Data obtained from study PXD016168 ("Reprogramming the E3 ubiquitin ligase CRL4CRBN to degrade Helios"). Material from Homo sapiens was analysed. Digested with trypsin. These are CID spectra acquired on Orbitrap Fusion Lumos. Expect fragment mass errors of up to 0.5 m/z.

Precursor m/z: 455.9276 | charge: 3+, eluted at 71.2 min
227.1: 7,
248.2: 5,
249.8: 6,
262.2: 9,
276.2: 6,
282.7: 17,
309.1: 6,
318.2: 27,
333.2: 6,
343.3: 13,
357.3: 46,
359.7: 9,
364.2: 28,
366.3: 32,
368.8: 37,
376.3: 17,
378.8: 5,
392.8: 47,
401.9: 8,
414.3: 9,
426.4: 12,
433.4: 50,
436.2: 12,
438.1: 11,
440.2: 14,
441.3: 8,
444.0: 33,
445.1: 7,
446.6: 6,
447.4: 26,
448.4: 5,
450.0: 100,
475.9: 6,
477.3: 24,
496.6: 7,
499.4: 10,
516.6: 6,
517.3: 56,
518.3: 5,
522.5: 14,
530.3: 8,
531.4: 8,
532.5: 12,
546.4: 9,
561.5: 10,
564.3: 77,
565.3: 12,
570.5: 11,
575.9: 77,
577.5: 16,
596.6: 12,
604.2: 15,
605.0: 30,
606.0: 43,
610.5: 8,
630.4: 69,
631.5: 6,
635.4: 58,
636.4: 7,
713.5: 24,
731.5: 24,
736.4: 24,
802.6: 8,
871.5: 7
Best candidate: [TMT6plex]-ISSLTASLHAH (0.99)
Theoretical neutral mass: 1364.7615 Da
Precursor mass error: -0.4 ppm
Matched intensity: 64%
Bond coverage: 9 of 10
Source protein: Nucleolar protein 12 (NOL12, Q9UGY1)
Organism: Homo sapiens
Termini: one end was not made by the enzyme
Order not fixed by the main ion series: none
Fragment annotation:
y2 227.1
y3 364.2
y4 477.3
y5 564.3
y5(2+) 282.7
y6 635.4
y6(2+) 318.2
y7 736.4
y7(2+) 368.8
b1 343.3
b3 517.3
b4 630.4
b5 731.5
b5(2+) 366.3
b6 802.6
b6(2+) 401.9
b9(2+) 570.5
b10(2+) 606.0
y7-18(2+) 359.7
b3-18 499.4
b5-18 713.5
b5-18(2+) 357.3
b6-18(2+) 392.8
b7-18 871.5
b9-18(2+) 561.5
p-18(3+) 450.0
b3 isotope 518.3
y5 isotope 565.3
b4 isotope 631.5
y6 isotope 636.4